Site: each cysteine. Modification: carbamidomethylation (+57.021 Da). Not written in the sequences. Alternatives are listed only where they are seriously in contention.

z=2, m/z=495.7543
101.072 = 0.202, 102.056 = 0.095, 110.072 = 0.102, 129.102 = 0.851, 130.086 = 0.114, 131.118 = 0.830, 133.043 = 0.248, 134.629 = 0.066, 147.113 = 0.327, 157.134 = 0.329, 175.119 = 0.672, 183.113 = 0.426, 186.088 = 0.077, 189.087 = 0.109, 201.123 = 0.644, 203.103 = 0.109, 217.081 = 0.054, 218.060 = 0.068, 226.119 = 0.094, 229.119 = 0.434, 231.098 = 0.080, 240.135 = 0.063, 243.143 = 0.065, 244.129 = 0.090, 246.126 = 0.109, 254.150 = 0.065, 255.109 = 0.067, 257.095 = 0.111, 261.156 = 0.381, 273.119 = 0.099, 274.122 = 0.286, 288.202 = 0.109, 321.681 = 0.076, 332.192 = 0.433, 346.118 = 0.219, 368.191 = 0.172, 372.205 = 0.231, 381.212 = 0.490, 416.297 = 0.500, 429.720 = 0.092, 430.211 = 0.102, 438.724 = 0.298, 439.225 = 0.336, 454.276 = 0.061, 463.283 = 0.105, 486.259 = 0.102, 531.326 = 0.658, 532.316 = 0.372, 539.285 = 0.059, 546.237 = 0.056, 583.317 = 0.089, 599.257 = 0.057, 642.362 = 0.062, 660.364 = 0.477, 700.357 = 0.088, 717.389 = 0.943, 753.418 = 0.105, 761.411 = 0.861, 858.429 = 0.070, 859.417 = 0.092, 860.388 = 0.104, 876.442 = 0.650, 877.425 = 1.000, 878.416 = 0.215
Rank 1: ICGQSLANK
Probability correct: 0.99
Next best: none
Modifications: only the fixed ones; Elemental formula: C40H71N13O14S; Theoretical neutral mass: 989.4964 Da; Matched intensity: 41%; Cleavages seen: 8 of 8
Explained peaks:
| m/z | ion |
|---|---|
| 101.072 | immonium Q |
| 129.102 | y1-H2O |
| 130.086 | y1-NH3 |
| 133.043 | immonium C(cam) |
| 147.113 | y1 |
| 243.143 | y2-H2O |
| 244.129 | y2-NH3 |
| 246.126 | a2 |
| 255.109 | internal GQS-H2O |
| 261.156 | y2 |
| 273.119 | internal GQS |
| 274.122 | b2 |
| 321.681 | y6-H2O^2+ |
| 332.192 | y3 |
| 346.118 | internal CGQ |
| 430.211 | y8-H2O^2+ |
| 532.316 | y5 |
| 546.237 | b5 |
| 642.362 | y6-H2O |
| 660.364 | y6 |
| 700.357 | y7-NH3 |
| 717.389 | y7 |
| 859.417 | y8-H2O |
| 860.388 | y8-NH3 |
| 877.425 | y8 |

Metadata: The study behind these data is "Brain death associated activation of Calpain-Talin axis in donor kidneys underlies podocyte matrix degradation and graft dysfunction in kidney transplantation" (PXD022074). The origin of the sample is Homo sapiens. The sample: run type: fraction series; material: kidney cortex biopsy, pooled; fraction: gel slice 12. Digestion of the proteins employed trypsin. MS used: Q Exactive HF.